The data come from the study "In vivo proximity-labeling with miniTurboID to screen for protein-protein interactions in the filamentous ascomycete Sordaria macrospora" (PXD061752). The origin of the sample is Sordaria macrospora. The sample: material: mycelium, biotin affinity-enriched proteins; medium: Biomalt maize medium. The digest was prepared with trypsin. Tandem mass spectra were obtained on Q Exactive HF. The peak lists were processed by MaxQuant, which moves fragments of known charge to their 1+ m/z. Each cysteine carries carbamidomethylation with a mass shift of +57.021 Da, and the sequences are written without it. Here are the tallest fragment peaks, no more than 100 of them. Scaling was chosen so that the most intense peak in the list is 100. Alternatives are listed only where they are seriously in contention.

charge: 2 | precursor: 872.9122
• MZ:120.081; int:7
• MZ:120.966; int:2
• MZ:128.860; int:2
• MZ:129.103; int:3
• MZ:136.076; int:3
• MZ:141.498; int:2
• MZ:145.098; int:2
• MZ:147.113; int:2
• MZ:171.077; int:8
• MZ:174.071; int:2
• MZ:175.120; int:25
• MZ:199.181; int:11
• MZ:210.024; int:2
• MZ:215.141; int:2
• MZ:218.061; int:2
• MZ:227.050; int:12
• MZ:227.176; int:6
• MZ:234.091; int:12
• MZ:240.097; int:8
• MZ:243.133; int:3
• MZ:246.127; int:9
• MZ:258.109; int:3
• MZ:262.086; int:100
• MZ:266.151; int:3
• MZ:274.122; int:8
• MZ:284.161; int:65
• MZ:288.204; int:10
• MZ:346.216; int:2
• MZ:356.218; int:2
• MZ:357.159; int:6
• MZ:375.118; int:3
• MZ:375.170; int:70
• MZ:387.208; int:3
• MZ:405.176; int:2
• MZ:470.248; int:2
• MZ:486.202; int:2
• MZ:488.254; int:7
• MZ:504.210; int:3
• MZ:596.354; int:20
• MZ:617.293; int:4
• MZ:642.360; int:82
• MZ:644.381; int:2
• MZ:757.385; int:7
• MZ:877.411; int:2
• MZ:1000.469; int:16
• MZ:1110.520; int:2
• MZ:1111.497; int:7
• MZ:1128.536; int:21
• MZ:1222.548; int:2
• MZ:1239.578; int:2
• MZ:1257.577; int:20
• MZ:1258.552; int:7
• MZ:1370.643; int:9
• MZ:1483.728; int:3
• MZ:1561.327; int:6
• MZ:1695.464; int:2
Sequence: TCLLEQENDPT[+27.9949]QLR (fairly high)
Modified residues: formylation on T11
Calculated mass: 1743.8098 Da
Explained intensity: 73%
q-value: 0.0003
Organism: Sordaria macrospora
Order not shown by the fragments: T1-C2, E7-N8, P10-Q12
Peaks accounted for:
y1	175.120
int LL-CO	199.181
int LE-CO	215.141
int LL	227.176
a2	234.091
int EQ-H2O	240.097
int LE	243.133
int CL-CO	246.127
int EQ	258.109
b2	262.086
int CL	274.122
y2	288.204
int LLE	356.218
b3-H2O	357.159
b3	375.170
int CLL	387.208
b4-H2O	470.248
b4	488.254
b5	617.293
y5	642.360
y6	757.385
y8	1000.469
y9-H2O	1110.520
y9-NH3	1111.497
y9	1128.536
y10-H2O	1239.578
y10	1257.577
y11	1370.643
y12	1483.728